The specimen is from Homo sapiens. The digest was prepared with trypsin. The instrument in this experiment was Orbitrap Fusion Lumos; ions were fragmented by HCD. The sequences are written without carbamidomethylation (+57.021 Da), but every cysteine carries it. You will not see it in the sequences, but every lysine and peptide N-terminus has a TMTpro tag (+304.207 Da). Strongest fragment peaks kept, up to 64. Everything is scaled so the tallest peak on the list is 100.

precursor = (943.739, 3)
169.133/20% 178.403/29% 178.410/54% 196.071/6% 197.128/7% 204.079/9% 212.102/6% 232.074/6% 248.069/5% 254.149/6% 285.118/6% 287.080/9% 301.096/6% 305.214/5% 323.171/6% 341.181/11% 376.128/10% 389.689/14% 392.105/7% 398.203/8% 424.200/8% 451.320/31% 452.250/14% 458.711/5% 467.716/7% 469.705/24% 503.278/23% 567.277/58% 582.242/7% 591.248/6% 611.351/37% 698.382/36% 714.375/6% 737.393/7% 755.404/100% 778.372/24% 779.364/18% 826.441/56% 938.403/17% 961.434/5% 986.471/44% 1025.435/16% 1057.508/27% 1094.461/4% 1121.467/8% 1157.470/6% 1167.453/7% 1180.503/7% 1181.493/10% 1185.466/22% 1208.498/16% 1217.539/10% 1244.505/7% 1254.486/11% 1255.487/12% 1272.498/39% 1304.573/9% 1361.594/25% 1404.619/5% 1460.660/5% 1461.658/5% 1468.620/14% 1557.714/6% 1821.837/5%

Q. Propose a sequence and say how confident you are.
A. M(+15.99)DPNCSCSPVGSCACAGSCK [99%]

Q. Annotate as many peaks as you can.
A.
y1 451.320
y2 611.351
y3 698.382
y4 755.404
y5 826.441
y6 986.471
y7 1057.508
y8 1217.539
y9 1304.573
y10 1361.594
y11 1460.660
y12 1557.714
y12^2+ 779.364
b1 452.250
b2 567.277
b4 778.372
b5 938.403
b6 1025.435
b7 1185.466
b8 1272.498
b10 1468.620
y3-NH3^2+ 341.181
y4-H2O 737.393
b2-CH4SO 503.278
b4-CH4SO 714.375
b6-CH4SO 961.434
b7-CH4SO 1121.467
b7-H2O 1167.453
b8-CH4SO 1208.498
b8-H2O 1254.486
b10-CH4SO 1404.619
a7 1157.470
a8 1244.505
internal PV-CO 169.133
internal PV 197.128
internal CA-CO 204.079
internal PN 212.102
internal CA 232.074
internal CS 248.069
internal PVG 254.149
internal GSCA 376.128
internal CAC 392.105
tag ion 305.214
b8-H2O M+1 1255.487
y11 M+1 1461.658

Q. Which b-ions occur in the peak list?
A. b1, b2, b4, b5, b6, b7, b8 and b10.

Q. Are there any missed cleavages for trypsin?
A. There are none.